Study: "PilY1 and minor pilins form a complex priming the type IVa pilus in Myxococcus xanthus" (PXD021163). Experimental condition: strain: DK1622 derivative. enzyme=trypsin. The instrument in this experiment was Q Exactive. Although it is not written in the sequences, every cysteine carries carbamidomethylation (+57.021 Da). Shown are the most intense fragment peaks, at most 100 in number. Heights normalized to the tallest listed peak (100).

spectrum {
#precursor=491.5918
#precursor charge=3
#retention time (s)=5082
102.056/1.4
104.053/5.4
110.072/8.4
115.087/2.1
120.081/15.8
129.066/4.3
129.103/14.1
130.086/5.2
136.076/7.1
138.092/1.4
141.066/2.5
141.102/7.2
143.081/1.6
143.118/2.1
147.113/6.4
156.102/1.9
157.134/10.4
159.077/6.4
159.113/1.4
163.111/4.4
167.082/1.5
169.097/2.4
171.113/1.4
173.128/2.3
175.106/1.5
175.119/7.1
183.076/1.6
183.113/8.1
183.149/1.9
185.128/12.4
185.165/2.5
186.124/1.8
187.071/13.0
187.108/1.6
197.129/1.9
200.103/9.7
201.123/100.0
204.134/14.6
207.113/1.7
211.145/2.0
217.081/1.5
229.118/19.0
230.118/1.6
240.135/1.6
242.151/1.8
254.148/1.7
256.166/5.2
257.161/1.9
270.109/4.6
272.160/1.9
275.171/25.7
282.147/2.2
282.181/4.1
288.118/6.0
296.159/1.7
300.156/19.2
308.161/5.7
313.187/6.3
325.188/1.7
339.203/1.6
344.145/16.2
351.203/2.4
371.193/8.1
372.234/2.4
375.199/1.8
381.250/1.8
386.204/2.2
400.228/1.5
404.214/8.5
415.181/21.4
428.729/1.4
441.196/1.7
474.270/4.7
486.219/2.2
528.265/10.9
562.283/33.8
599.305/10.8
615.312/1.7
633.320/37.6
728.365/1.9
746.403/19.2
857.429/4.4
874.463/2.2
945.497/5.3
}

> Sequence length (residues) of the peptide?
The peptide has 15 residues.

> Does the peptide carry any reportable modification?
No, nothing to report.

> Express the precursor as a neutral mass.
Computed: 1471.754 Da. Method: (m/z − 1.00728) × 3.

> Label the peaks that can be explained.
147.113 → y1 +K
204.134 → y2 +G
275.171 → y3 +A
404.214 → y4 +E
562.283 → y6 +AS
633.320 → y7 +A
746.403 → y8 +L
874.463 → y9 +Q
945.497 → y10 +A
229.118 → b2 +DL
344.145 → b3 +D
415.181 → b4 +A
528.265 → b5 +L
599.305 → b6 +A
129.103 → y1-18
130.086 → y1-17
186.124 → y2-18
187.108 → y2-17
257.161 → y3-18
386.204 → y4-18
615.312 → y7-18
308.161 → y7-18^2
857.429 → y9-17
428.729 → y9-18^2
201.123 → a2
115.087 → internal AA-28
129.066 → internal AG
141.066 → internal AS-18
143.081 → internal AA
157.134 → internal AL-28
159.077 → internal AS
185.128 → internal AL
187.071 → internal DA
200.103 → internal AQ
217.081 → internal SE
242.151 → internal QL
256.166 → internal ALA
270.109 → internal ASE-18
288.118 → internal ASE
300.156 → internal LDA
313.187 → internal LAQ
371.193 → internal DALA
102.056 → imm(E)

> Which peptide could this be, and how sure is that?
DLDALAQLAASEAGK
Chance of being right: 0.99
Close rivals: none close